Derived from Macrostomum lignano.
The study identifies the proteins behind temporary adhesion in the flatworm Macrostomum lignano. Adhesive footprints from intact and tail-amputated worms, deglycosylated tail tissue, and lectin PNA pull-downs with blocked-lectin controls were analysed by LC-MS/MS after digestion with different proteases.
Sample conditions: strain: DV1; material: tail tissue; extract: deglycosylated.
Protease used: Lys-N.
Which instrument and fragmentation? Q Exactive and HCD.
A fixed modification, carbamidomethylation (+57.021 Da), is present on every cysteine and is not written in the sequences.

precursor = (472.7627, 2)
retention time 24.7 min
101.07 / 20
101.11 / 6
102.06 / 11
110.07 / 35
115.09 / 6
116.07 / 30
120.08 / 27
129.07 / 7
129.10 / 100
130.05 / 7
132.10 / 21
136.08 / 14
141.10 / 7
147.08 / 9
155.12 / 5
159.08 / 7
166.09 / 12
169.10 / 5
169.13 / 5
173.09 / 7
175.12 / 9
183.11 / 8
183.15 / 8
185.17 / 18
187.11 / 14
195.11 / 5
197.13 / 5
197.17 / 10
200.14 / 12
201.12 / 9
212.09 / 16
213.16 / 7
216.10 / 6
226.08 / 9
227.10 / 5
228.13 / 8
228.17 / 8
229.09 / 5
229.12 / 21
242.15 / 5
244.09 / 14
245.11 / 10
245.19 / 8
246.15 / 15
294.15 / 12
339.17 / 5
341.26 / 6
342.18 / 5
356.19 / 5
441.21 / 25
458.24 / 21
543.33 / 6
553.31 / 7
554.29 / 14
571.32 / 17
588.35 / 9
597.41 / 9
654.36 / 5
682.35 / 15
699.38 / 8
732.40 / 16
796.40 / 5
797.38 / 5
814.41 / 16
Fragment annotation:
441.21 → b_4-NH3
229.12 → y_2-NH3
458.24 → b_4
132.10 → y_1
101.07 → imm Q
571.32 → b_5
246.15 → y_2
682.35 → b_6-NH3
554.29 → b_5-NH3
228.13 → y_2-H2O
699.38 → b_6
553.31 → b_5-H2O
101.11 → a_1
543.33 → a_5
342.18 → internal NNL
796.40 → b_7-NH3
356.19 → y_3-H2O
Assignment: KTNNLQNL (confident, 99%)
Chemical formula: C39H69N13O14; Calculated monoisotopic mass: 943.5087 Da; Precursor error: +2.3 ppm; Share of listed intensity explained: 28%; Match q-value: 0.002; Precursor neutral mass: 943.511 Da; Residues whose order the peaks leave open: K1-N4